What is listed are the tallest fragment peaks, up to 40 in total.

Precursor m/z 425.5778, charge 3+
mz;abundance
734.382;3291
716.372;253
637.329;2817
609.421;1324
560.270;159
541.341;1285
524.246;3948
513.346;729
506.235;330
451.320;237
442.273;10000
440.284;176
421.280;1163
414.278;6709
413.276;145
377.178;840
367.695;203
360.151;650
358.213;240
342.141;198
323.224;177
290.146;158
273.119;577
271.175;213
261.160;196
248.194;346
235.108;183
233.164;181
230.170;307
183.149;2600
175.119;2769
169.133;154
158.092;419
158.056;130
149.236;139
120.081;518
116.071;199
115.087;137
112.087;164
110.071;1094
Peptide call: (tmtpro)-HVPLFSDR (near certain)
Modifications: a TMTpro tag on the N-terminus
Formula: C52[13C]7H92N14[15N]2O15
Mass error: +0.9 ppm
Intensity explained: 84%
Protein match: Phenylalanine-4-hydroxylase (Pah, P16331)
Location: 290-297
Organism: Mus musculus
Observed mass: 1273.712 Da
Cleavage: one end was not made by the enzyme
Residues whose order the peaks leave open: none
Fragment matches:
m/z 110.071: imm H
m/z 112.087: imm R-NH3
m/z 120.081: imm F
m/z 158.092: y1-NH3
m/z 175.119: y1
m/z 233.164: internal LF-CO
m/z 235.108: internal FS
m/z 261.160: internal LF
m/z 271.175: b2^2+
m/z 273.119: y2-NH3
m/z 290.146: y2
m/z 358.213: internal PLF
m/z 360.151: y3-NH3
m/z 367.695: y6^2+
m/z 377.178: y3
m/z 414.278: a1
m/z 442.273: b1
m/z 506.235: y4-H2O
m/z 513.346: a2
m/z 524.246: y4
m/z 541.341: b2
m/z 560.270: internal PLFSD
m/z 637.329: y5
m/z 716.372: y6-H2O
m/z 734.382: y6

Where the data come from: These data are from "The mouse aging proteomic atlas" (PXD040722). Material from Mus musculus was analysed. The enzyme used for digestion was trypsin. Mass spectrometer: Orbitrap Fusion Lumos.